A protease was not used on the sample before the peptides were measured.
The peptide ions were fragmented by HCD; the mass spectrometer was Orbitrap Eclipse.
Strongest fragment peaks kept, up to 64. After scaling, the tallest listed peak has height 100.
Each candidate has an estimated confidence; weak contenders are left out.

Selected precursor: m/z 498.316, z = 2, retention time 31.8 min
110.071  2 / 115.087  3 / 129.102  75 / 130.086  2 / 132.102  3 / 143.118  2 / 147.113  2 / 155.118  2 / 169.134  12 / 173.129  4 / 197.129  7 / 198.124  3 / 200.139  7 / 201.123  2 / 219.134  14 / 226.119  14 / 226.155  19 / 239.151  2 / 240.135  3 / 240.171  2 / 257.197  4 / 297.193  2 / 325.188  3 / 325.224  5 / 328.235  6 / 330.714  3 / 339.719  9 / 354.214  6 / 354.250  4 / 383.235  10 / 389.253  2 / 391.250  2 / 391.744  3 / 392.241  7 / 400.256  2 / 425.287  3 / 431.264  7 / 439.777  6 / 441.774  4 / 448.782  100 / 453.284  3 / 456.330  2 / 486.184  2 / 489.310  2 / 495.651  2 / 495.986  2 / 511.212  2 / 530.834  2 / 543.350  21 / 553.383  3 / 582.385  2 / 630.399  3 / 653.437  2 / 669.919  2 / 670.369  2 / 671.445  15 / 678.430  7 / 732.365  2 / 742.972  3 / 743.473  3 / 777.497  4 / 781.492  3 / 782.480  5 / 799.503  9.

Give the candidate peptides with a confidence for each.
VPQKPKVSL
Match confidence: 99%

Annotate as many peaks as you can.
132.102 = y1+, 219.134 = y2+, 543.350 = y5+, 671.445 = y6+, 799.503 = y7+, 400.256 = y7++, 448.782 = y8++, 197.129 = b2+, 325.188 = b3+, 453.284 = b4+, 678.430 = b6+, 339.719 = b6++, 777.497 = b7+, 389.253 = b7++, 201.123 = y2-H2O+, 653.437 = y6-H2O+, 781.492 = y7-H2O+, 782.480 = y7-NH3+, 391.250 = y7-H2O++, 391.744 = y7-NH3++, 439.777 = y8-H2O++, 330.714 = b6-H2O++, 169.134 = a2+, 297.193 = a3+, 425.287 = a4+, 489.310 = precursor-H2O++, 198.124 = PQ-CO internal, 226.119 = PQ internal, 226.155 = KP internal, 325.224 = PKV internal, 354.214 = PQK internal, 354.250 = KPK internal

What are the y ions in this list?
y1, y2, y5, y6, y7 and y8.

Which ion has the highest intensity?
The peak at m/z 448.782 comes from y8++, that is, the last 8 residues (PQKPKVSL), charge 2+.